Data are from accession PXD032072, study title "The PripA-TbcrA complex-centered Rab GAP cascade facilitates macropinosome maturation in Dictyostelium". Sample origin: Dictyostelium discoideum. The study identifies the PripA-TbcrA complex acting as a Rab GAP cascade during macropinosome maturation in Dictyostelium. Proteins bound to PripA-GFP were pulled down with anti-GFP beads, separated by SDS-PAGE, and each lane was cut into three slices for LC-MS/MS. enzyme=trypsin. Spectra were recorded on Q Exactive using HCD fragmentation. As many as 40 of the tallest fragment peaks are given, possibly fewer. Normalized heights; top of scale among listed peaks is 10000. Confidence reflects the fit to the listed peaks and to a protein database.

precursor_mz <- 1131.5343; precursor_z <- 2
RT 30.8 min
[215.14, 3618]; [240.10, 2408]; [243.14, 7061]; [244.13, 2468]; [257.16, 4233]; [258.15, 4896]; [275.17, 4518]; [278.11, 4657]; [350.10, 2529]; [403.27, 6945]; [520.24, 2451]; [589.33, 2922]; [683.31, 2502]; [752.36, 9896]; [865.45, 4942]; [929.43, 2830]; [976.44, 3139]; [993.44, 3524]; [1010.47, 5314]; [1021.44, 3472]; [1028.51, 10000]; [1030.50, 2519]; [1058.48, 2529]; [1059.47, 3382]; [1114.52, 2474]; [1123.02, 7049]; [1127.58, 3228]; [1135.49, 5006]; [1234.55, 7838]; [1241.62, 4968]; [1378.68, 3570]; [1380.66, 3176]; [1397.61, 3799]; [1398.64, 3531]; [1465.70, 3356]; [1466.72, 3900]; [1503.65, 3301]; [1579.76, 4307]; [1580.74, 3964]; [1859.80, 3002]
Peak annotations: 275.17 = y2, 403.27 = y3, 589.33 = y5, 752.36 = y6, 865.45 = y7, 1028.51 = y8, 1127.58 = y9, 1241.62 = y10, 1378.68 = y11, 1465.70 = y12, 1579.76 = y13, 1010.47 = y16++, 243.14 = b2, 520.24 = b4, 683.31 = b5, 1021.44 = b8, 1135.49 = b9, 1234.55 = b10, 1397.61 = b11, 1859.80 = b15, 1058.48 = b17++, 257.16 = y2-H2O, 258.15 = y2-NH3, 215.14 = a2, 1123.02 = parent-NH3++, 244.13 = int. DK, 278.11 = int. YN, 350.10 = int. M[Dioxidation]AD
Leading candidate: LEYNYNSHNVYIM[Dioxidation]ADKQK (highly likely)
Elemental formula: C99H148N26O33S
Monoisotopic mass: 2261.0423 Da
Precursor mass error: +5.2 ppm
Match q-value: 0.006
Order not shown by the fragments: L1-E2, Y3-N4, A14-D15